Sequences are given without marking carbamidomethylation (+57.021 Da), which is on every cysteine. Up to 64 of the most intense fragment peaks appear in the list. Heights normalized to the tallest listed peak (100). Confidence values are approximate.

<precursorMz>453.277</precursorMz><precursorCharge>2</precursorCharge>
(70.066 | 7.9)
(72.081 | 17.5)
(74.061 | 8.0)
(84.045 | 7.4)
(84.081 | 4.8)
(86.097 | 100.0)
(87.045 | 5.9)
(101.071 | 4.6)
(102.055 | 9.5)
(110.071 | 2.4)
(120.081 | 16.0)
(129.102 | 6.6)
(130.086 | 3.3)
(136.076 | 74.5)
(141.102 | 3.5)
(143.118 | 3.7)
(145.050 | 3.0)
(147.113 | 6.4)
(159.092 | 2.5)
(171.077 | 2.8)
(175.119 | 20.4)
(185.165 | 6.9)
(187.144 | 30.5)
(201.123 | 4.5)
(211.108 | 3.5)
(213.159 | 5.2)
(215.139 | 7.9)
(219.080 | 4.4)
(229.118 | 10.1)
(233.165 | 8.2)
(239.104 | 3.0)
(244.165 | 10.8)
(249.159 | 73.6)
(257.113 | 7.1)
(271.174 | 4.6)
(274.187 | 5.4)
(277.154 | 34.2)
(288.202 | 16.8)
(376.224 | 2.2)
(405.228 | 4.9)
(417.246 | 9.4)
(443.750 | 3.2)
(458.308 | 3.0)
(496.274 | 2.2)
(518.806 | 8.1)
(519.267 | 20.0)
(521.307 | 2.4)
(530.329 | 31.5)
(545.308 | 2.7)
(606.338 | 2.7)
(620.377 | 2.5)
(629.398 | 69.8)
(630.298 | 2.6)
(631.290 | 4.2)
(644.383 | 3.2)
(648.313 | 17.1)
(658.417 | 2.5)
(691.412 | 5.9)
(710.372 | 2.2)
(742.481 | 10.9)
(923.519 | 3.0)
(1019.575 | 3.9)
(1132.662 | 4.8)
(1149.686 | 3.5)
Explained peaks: 72.081 is immonium V; 84.045 is immonium E-H2O; 86.097 is immonium L/I; 102.055 is immonium E; 136.076 is immonium Y; 175.119 is y1+; 185.165 is int LV-CO; 213.159 is int LV; 249.159 is a2+; 271.174 is y2-NH3+; 277.154 is b2+; 288.202 is y2+; 376.224 is b3+; 417.246 is y3+; 530.329 is y4+; 629.398 is y5+; 742.481 is y6+
Shortlist:
  YLVLELR [secure, 99%]
Molecular formula: C43H72N10O11
Monoisotopic mass: 904.5382 Da
Bond coverage: 6 of 6

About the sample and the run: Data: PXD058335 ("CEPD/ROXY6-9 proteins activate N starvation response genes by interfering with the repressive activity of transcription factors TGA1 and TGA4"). The biological material was derived from Arabidopsis thaliana. The sample: strain: Col-0; material: root; treatment: biotin 150 µM, 1 h; extract: streptavidin pull-down of biotinylated proteins. For digestion, trypsin was used. MS used: Q Exactive HF. Where isotope peaks gave a fragment's charge, it was converted to its singly charged m/z.